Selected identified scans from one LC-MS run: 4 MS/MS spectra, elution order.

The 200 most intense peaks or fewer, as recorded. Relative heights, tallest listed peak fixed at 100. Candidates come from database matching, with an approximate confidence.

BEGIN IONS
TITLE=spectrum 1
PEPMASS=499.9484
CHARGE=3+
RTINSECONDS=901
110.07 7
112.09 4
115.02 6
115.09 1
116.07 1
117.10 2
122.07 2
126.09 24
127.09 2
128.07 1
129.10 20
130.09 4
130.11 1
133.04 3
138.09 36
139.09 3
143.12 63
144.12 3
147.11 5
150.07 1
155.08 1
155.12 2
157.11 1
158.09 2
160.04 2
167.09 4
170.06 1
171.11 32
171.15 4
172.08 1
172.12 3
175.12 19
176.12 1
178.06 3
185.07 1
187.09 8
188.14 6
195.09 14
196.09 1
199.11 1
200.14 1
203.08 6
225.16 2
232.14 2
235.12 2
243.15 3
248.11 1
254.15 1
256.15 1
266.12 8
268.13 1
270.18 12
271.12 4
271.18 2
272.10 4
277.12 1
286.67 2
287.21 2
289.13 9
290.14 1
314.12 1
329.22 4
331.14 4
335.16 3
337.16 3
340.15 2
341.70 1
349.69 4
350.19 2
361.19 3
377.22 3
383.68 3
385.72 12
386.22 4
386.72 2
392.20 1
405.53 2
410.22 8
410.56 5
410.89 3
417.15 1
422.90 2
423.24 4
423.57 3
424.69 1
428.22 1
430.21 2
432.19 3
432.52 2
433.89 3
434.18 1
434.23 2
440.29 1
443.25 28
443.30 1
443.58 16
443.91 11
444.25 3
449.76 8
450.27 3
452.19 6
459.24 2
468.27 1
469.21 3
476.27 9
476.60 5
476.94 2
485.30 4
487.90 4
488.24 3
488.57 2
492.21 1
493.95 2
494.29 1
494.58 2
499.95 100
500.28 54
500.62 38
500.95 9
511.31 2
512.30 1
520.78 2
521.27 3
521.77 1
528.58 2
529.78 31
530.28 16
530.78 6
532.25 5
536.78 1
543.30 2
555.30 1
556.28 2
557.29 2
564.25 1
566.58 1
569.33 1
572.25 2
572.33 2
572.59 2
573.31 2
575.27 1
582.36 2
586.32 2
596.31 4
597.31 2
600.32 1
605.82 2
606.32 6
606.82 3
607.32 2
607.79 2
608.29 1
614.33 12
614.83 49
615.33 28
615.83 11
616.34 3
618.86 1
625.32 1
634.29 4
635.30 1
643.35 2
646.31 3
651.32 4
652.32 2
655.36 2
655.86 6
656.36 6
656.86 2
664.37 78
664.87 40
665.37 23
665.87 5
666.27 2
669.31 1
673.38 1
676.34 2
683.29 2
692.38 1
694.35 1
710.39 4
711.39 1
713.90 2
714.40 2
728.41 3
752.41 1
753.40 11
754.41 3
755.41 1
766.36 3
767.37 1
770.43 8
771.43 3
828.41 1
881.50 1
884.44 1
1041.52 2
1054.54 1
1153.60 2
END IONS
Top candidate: AVVK[Acetyl]C[Carbamidomethyl]KPTSPGRR - 0.99
Marked peaks: 175.12 is y1 | 485.30 is y4 | 243.15 is y4 2+ | 572.33 is y5 | 286.67 is y5 2+ | 673.38 is y6 | 770.43 is y7 | 385.72 is y7 2+ | 449.76 is y8 2+ | 529.78 is y9 2+ | 614.83 is y10 2+ | 410.22 is y10 3+ | 664.37 is y11 2+ | 443.25 is y11 3+ | 713.90 is y12 2+ | 476.27 is y12 3+ | 171.11 is b2 | 270.18 is b3 | 440.29 is b4 | 600.32 is b5 | 728.41 is b6 | 157.11 is y1-H2O | 158.09 is y1-NH3 | 468.27 is y4-NH3 | 555.30 is y5-NH3 | 655.36 is y6-H2O | 752.41 is y7-H2O | 753.40 is y7-NH3 | 881.50 is y8-NH3 | 1041.52 is y9-NH3 | 520.78 is y9-H2O 2+ | 521.27 is y9-NH3 2+ | 605.82 is y10-H2O 2+ | 606.32 is y10-NH3 2+ | 655.86 is y11-NH3 2+ | 143.12 is a2 | 493.95 is prec-H2O 3+ | 499.95 is prec 3+ | 155.08 is internal PG | 199.11 is internal PT | 289.13 is internal C[Carbamidomethyl]K | 331.14 is internal K[Acetyl]C[Carbamidomethyl] | 430.21 is internal VK[Acetyl]C[Carbamidomethyl] | 459.24 is internal K[Acetyl]C[Carbamidomethyl]K | 596.31 is internal PTSPGR | 112.09 is Imm-R-NH3 | 126.09 is Imm-K(ac)-NH3 | 133.04 is Imm-C(cam) | 127.09 is Imm-K(ac)-NH3 isotope | 144.12 is a2 isotope | 172.12 is b2 isotope | 176.12 is y1 isotope | 271.18 is b3 isotope | 290.14 is internal C[Carbamidomethyl]K isotope | 386.22 is y7 2+ isotope | 386.72 is y7 2+ 2nd isotope | 410.56 is y10 3+ isotope | 410.89 is y10 3+ 2nd isotope | 443.58 is y11 3+ isotope | 443.91 is y11 3+ 2nd isotope | 444.25 is y11 3+ 3rd isotope | 450.27 is y8 2+ isotope | 476.60 is y12 3+ isotope | 476.94 is y12 3+ 2nd isotope | 500.28 is prec 3+ isotope | 500.62 is prec 3+ 2nd isotope | 500.95 is prec 3+ 3rd isotope | 521.77 is y9-NH3 2+ isotope | 530.28 is y9 2+ isotope | 530.78 is y9 2+ 2nd isotope | 606.82 is y10-NH3 2+ isotope | 607.32 is y10-NH3 2+ 2nd isotope | 615.33 is y10 2+ isotope | 615.83 is y10 2+ 2nd isotope | 616.34 is y10 2+ 3rd isotope | 656.36 is y11-NH3 2+ isotope | 656.86 is y11-NH3 2+ 2nd isotope | 664.87 is y11 2+ isotope | 665.37 is y11 2+ 2nd isotope | 665.87 is y11 2+ 3rd isotope | 714.40 is y12 2+ isotope | 754.41 is y7-NH3 isotope | 755.41 is y7-NH3 2nd isotope | 771.43 is y7 isotope

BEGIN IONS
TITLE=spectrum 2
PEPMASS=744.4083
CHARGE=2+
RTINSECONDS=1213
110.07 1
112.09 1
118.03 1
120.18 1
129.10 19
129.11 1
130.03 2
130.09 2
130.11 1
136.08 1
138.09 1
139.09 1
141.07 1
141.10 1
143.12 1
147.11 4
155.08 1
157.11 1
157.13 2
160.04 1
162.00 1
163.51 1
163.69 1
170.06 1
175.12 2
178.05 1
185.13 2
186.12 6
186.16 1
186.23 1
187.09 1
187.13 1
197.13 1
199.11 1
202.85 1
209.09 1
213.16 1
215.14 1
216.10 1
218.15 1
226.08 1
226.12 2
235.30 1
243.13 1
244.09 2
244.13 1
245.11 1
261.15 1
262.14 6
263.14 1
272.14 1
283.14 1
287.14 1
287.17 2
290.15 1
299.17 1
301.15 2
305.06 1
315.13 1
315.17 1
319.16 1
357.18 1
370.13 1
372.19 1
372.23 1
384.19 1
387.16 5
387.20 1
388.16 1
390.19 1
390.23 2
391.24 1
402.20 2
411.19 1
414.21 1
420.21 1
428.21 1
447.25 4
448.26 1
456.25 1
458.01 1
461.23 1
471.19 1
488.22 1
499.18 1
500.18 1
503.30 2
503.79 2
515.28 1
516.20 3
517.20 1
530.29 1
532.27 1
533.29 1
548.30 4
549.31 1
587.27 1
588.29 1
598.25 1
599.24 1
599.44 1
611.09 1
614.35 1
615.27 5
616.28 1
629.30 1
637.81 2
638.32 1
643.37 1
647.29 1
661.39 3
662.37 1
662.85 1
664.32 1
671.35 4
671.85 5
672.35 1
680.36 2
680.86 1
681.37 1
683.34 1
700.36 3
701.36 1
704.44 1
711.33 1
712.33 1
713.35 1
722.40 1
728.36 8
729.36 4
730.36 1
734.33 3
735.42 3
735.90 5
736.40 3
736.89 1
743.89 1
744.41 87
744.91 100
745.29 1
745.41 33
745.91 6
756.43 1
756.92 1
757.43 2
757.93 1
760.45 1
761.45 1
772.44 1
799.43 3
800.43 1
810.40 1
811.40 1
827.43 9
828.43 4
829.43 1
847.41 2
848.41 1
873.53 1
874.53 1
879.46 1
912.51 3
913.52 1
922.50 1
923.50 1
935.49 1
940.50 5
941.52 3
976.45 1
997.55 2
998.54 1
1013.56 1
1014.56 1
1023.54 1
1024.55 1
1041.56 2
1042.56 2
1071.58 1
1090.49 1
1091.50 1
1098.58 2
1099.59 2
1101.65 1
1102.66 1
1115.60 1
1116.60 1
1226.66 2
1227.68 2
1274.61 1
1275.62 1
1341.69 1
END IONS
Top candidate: RDDEVIVLTGKDK - 0.99
Marked peaks: 147.11 is y1 | 262.14 is y2 | 390.23 is y3 | 447.25 is y4 | 548.30 is y5 | 661.39 is y6 | 760.45 is y7 | 873.53 is y8 | 1101.65 is y10 | 272.14 is b2 | 387.16 is b3 | 516.20 is b4 | 615.27 is b5 | 728.36 is b6 | 827.43 is b7 | 414.21 is b7 2+ | 940.50 is b8 | 1041.56 is b9 | 1098.58 is b10 | 1226.66 is b11 | 1341.69 is b12 | 671.35 is b12 2+ | 129.10 is y1-H2O | 130.09 is y1-NH3 | 244.13 is y2-H2O | 245.11 is y2-NH3 | 372.23 is y3-H2O | 530.29 is y5-H2O | 643.37 is y6-H2O | 370.13 is b3-NH3 | 499.18 is b4-NH3 | 598.25 is b5-NH3 | 711.33 is b6-NH3 | 810.40 is b7-NH3 | 922.50 is b8-H2O | 1023.54 is b9-H2O | 587.27 is a5 | 700.36 is a6 | 799.43 is a7 | 912.51 is a8 | 1013.56 is a9 | 735.90 is prec-NH3 2+ | 744.41 is prec 2+ | 186.12 is internal GK | 197.13 is internal LT-H2O | 213.16 is internal VI | 215.14 is internal LT | 287.17 is internal TGK | 301.15 is internal GKD | 402.20 is internal TGKD | 112.09 is Imm-R-NH3 | 263.14 is y2 isotope | 388.16 is b3 isotope | 391.24 is y3 isotope | 448.26 is y4 isotope | 500.18 is b4-NH3 isotope | 517.20 is b4 isotope | 549.31 is y5 isotope | 616.28 is b5 isotope | 671.85 is b12 2+ isotope | 672.35 is b12 2+ 2nd isotope | 701.36 is a6 isotope | 712.33 is b6-NH3 isotope | 729.36 is b6 isotope | 730.36 is b6 2nd isotope | 736.40 is prec-NH3 2+ isotope | 736.89 is prec-NH3 2+ 2nd isotope | 744.91 is prec 2+ isotope | 745.41 is prec 2+ 2nd isotope | 745.91 is prec 2+ 3rd isotope | 761.45 is y7 isotope | 800.43 is a7 isotope | 811.40 is b7-NH3 isotope | 828.43 is b7 isotope | 829.43 is b7 2nd isotope | 874.53 is y8 isotope | 913.52 is a8 isotope | 923.50 is b8-H2O isotope | 1014.56 is a9 isotope | 1042.56 is b9 isotope | 1099.59 is b10 isotope

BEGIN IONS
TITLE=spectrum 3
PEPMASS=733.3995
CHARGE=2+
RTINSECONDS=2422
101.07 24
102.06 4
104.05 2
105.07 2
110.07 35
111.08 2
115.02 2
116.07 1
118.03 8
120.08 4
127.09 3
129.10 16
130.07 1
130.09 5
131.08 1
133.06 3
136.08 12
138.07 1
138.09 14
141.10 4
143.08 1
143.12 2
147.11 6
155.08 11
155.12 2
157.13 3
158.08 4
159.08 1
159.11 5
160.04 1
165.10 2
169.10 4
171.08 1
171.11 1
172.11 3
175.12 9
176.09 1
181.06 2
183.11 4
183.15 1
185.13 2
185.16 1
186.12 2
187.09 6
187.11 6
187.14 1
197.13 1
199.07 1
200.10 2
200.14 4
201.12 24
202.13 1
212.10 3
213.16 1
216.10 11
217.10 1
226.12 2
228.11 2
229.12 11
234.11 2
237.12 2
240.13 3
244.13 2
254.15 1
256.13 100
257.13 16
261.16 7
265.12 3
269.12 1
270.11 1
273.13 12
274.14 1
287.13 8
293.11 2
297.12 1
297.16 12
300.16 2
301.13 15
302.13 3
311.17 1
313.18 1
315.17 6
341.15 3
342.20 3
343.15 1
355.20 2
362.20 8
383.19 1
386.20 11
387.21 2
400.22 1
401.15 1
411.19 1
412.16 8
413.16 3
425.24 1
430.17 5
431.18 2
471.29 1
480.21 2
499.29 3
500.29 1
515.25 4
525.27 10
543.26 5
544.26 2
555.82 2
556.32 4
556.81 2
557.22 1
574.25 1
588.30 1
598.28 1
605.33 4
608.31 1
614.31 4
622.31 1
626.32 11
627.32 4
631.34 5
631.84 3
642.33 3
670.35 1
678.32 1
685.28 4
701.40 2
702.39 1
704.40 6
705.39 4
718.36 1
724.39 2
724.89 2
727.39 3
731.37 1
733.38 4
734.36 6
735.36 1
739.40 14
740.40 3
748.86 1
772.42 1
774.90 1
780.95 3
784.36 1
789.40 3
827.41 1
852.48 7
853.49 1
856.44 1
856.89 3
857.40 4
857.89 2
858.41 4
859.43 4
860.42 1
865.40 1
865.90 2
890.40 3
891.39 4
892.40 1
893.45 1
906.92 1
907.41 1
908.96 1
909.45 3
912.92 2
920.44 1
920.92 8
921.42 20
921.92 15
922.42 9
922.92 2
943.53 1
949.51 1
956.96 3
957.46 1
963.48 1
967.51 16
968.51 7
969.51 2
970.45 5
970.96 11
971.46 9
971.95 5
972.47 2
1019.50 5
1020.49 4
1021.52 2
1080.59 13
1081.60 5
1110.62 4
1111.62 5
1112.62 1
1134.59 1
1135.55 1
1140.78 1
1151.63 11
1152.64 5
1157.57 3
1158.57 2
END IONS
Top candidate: VSQALDILTYTNK - 0.99
Marked peaks: 147.11 is y1 | 261.16 is y2 | 362.20 is y3 | 525.27 is y4 | 626.32 is y5 | 739.40 is y6 | 852.48 is y7 | 967.51 is y8 | 1080.59 is y9 | 1151.63 is y10 | 187.11 is b2 | 315.17 is b3 | 386.20 is b4 | 499.29 is b5 | 614.31 is b6 | 727.39 is b7 | 129.10 is y1-H2O | 130.09 is y1-NH3 | 244.13 is y2-NH3 | 608.31 is y5-H2O | 631.34 is y11-H2O 2+ | 169.10 is b2-H2O | 297.16 is b3-H2O | 159.11 is a2 | 724.39 is prec-H2O 2+ | 269.12 is internal SQA-H2O | 287.13 is internal SQA | 300.16 is internal ALD | 313.18 is internal QAL | 342.20 is internal LDI | 480.21 is internal TYTN | 101.07 is Imm-Q | 136.08 is Imm-Y | 387.21 is b4 isotope | 500.29 is b5 isotope | 627.32 is y5 isotope | 631.84 is y11-H2O 2+ isotope | 724.89 is prec-H2O 2+ isotope | 740.40 is y6 isotope | 853.49 is y7 isotope | 968.51 is y8 isotope | 969.51 is y8 2nd isotope | 1152.64 is y10 isotope

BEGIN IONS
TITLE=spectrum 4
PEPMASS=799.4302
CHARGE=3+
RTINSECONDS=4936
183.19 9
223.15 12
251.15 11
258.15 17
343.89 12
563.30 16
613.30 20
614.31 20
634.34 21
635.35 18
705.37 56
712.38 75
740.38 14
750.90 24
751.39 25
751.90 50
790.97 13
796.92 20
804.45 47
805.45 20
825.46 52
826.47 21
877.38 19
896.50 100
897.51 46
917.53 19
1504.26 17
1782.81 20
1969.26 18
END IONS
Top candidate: HIYAQVIAPNGSEVLVAASTVEK - 0.90
Marked peaks: 563.30 is y5 | 634.34 is y6 | 705.37 is y7 | 804.45 is y8 | 917.53 is y9 | 750.90 is y15 2+ | 251.15 is b2 | 613.30 is b5 | 712.38 is b6 | 825.46 is b7 | 896.50 is b8 | 740.38 is b14 2+ | 796.92 is b15 2+ | 258.15 is y2-H2O | 223.15 is a2 | 635.35 is y6 isotope | 805.45 is y8 isotope | 826.47 is b7 isotope

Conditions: Proteolytic enzyme: trypsin. Fragmentation was carried out by HCD.